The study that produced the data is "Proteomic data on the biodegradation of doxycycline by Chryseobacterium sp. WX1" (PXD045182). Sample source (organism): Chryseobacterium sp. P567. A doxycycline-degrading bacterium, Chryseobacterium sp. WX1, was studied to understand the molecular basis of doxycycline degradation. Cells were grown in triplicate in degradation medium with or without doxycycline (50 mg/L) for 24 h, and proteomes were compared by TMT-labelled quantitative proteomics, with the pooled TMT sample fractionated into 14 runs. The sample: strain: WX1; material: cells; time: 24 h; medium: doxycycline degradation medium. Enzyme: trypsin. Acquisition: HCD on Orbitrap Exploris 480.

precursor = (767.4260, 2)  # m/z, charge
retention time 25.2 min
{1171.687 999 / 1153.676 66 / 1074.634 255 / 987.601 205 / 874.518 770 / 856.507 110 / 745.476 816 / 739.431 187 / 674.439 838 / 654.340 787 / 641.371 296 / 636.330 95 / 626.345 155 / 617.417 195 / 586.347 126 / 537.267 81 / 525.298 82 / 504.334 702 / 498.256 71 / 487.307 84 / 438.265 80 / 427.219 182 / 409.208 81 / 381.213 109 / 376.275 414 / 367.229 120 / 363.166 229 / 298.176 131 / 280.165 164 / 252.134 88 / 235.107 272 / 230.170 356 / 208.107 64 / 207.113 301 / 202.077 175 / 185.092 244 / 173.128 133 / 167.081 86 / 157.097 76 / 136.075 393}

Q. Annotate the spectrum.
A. 376.275 = y1, 504.334 = y2, 617.417 = y3, 674.439 = y4, 745.476 = y5, 874.518 = y6, 987.601 = y7, 1074.634 = y8, 1171.687 = y9, 586.347 = y9++, 235.107 = b2, 363.166 = b3, 487.307 = y2-NH3, 856.507 = y6-H2O, 1153.676 = y9-H2O, 641.371 = y10-H2O++, 207.113 = a2, 157.097 = internal-PS-CO, 167.081 = internal-PS-H2O, 185.092 = internal-PS, 280.165 = internal-PSI-H2O, 298.176 = internal-PSI, 427.219 = internal-PSIE, 498.256 = internal-PSIEA, 136.075 = imm. Y, 230.170 = tag ion

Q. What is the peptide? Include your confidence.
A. YAQPSIEAGIQK[TMT6plex] (99%)

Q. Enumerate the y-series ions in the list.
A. y1, y2, y3, y4, y5, y6, y7, y8 and y9.

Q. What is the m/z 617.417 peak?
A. At m/z 617.417: y3, corresponding to the last 3 residues (IQK), charge 1+.

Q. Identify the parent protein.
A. Ferrochelatase (hemH, A0A0N0ZXQ2, Chryseobacterium indologenes), residues 105 to 116 (not unique: other genes encoding it, 1).